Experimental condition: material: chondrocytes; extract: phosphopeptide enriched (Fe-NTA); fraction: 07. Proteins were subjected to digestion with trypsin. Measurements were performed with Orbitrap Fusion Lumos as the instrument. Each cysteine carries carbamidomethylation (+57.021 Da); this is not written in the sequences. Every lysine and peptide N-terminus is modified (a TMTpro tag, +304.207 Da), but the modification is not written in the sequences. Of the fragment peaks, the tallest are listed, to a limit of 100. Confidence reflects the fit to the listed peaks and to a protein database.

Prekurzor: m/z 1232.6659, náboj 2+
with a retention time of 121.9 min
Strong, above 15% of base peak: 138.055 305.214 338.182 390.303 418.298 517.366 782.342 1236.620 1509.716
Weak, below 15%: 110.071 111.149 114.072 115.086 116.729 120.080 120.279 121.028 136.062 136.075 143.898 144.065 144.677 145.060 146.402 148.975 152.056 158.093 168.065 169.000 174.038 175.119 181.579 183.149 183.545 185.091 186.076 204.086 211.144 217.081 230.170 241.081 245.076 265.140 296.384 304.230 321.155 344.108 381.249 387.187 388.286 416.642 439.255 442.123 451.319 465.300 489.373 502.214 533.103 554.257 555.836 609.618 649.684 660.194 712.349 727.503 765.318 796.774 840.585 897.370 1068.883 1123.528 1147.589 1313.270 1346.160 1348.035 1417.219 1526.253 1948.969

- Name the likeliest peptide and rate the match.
  LVPLLDTGDIIIDGGNSEYR
Match probability: 99%

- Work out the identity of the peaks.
  418.298 (b1+); 782.342 (y7+); 517.366 (b2+); 390.303 (a1+); 305.214 (whole tag); 1236.620 (y11+); 1509.716 (y14+); 338.182 (y2+); 175.119 (y1+); 321.155 (y2-NH3+); 211.144 (int(PL)); 183.149 (int(PL-CO)); 897.370 (y8+); 136.075 (imm Y); 489.373 (a2+); 727.503 (b4+); 554.257 (y4+); 1123.528 (y10+); 217.081 (int(DT)); 765.318 (y7-NH3+); 840.585 (b5+); 439.255 (int(PLLD)); 387.187 (int(LDTG)); 158.093 (y1-NH3+)

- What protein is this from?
  6-phosphogluconate dehydrogenase, decarboxylating (Pgd, Q9DCD0), residues 88 to 107.

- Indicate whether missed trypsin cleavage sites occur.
  None were missed.

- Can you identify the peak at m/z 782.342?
  m/z 782.342 is due to y7+, that is, the last 7 residues (GGNSEYR), charge 1+.

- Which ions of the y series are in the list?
  y1, y2, y4, y7, y8, y10, y11 and y14.